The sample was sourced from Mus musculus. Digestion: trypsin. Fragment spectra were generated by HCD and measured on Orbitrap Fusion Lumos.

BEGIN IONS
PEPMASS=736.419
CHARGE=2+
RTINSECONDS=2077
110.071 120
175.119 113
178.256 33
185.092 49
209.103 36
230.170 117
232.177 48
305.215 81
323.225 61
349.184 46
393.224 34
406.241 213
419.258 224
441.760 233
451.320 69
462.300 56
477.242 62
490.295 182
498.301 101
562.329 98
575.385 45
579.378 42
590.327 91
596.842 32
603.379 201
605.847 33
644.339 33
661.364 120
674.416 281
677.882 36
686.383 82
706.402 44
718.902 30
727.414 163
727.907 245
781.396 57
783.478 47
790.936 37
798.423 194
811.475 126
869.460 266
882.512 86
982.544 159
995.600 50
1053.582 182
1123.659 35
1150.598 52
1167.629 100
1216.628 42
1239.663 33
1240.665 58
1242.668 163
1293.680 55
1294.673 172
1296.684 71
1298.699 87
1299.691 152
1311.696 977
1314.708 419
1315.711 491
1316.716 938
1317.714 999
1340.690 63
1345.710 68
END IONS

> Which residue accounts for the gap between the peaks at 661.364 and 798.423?
Gap: 137.059 | Match: histidine (H) | Residue mass: 137.059

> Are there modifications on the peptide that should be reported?
Affirmative: a TMTpro tag on the N-terminus.

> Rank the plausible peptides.
[+304.2071]-NALAHALQSSR
Estimated confidence: 99%

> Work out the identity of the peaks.
175.119 is y1 | 349.184 is y3 | 477.242 is y4 | 590.327 is y5 | 661.364 is y6 | 798.423 is y7 | 869.460 is y8 | 982.544 is y9 | 1053.582 is y10 | 419.258 is b1 | 490.295 is b2 | 603.379 is b3 | 674.416 is b4 | 811.475 is b5 | 406.241 is b5 2+ | 882.512 is b6 | 441.760 is b6 2+ | 995.600 is b7 | 498.301 is b7 2+ | 1123.659 is b8 | 562.329 is b8 2+ | 605.847 is b9 2+ | 644.339 is y6-NH3 | 781.396 is y7-NH3 | 596.842 is b9-H2O 2+ | 462.300 is a2 | 575.385 is a3 | 783.478 is a5 | 727.414 is precursor-H2O 2+ | 727.907 is precursor-NH3 2+ | 393.224 is int(ALAH) | 110.071 is immonium H | 305.215 is intact tag

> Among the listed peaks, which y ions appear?
y1, y3, y4, y5, y6, y7, y8, y9 and y10.